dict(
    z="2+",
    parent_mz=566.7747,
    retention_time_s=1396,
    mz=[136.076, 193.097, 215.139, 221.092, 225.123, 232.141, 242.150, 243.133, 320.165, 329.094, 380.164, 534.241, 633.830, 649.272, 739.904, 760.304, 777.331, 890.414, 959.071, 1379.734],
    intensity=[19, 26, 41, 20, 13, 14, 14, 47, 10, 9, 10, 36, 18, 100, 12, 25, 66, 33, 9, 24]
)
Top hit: ELLQDGMNGR
Confidence: 0.99
Formula: C45H77N15O17S | Monoisotopic mass: 1131.5343 Da | Precursor error: +0.5 ppm | Matched intensity: 73%
Annotation:
232.141  y2
534.241  y5
649.272  y6
777.331  y7
890.414  y8
243.133  b2
760.304  y7-17
380.164  y7-18^2
225.123  b2-18
215.139  a2
242.150  int LQ

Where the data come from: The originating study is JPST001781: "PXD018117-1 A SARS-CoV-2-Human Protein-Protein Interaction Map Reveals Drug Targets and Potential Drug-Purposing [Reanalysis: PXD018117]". Cleavage enzyme: trypsin. The instrument used was Q Exactive Plus.